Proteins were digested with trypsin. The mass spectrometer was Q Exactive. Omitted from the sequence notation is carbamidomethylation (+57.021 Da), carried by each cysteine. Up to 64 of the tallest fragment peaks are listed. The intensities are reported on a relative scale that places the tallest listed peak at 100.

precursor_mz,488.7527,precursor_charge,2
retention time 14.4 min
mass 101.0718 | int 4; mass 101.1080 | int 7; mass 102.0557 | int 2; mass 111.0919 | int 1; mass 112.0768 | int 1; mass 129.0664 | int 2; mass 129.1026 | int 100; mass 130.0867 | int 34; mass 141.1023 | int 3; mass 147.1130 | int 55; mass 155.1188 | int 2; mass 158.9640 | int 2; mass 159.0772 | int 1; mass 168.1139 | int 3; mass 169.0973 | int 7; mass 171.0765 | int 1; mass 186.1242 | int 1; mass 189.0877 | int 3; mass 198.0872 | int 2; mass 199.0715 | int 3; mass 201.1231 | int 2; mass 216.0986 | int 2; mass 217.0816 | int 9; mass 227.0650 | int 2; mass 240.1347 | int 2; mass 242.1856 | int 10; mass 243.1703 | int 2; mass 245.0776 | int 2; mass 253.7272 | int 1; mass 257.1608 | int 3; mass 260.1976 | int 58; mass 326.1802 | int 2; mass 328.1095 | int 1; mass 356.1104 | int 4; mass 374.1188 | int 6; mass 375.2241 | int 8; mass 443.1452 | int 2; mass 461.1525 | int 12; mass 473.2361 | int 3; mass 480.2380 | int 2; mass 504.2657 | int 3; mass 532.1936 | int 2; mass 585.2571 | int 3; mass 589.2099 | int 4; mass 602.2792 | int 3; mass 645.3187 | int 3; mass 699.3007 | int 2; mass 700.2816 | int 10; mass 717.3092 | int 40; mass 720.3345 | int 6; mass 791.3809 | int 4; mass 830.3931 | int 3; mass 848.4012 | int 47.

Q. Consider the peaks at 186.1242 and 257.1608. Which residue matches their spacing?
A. The match is alanine (A): gap 71.0366, residue mass 71.0371.

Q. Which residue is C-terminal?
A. Lysine, written K.

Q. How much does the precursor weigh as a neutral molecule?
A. By the relation M = (m/z − 1.00728) × 2, M is 975.491 Da.

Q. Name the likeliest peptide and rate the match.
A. KGASEEDLK
Posterior probability: 99%

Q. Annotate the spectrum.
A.
101.0718  internal GA-CO
101.1080  a1
102.0557  imm. E
129.0664  internal GA
129.1026  y1-H2O
130.0867  y1-NH3
147.1130  y1
159.0772  internal AS
168.1139  b2-H2O
169.0973  b2-NH3
186.1242  b2
189.0877  internal SE-CO
198.0872  internal GAS-H2O
199.0715  internal SE-H2O
216.0986  internal GAS
217.0816  internal SE
227.0650  internal ED-H2O
240.1347  b3-NH3
242.1856  y2-H2O
243.1703  y2-NH3
245.0776  internal ED
257.1608  b3
260.1976  y2
326.1802  b4-H2O
356.1104  internal EED-H2O
374.1188  internal EED
375.2241  y3
461.1525  internal SEED
473.2361  b5
480.2380  precursor-NH3(2+)
504.2657  y4
585.2571  b6-NH3
602.2792  b6
699.3007  b7-H2O
700.2816  b7-NH3
717.3092  b7
791.3809  y7
830.3931  b8
848.4012  y8

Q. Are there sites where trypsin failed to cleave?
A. n = 1; after K1.

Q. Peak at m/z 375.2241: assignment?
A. The annotation at m/z 375.2241 is y3, which stands for the last 3 residues (DLK), charge 1+.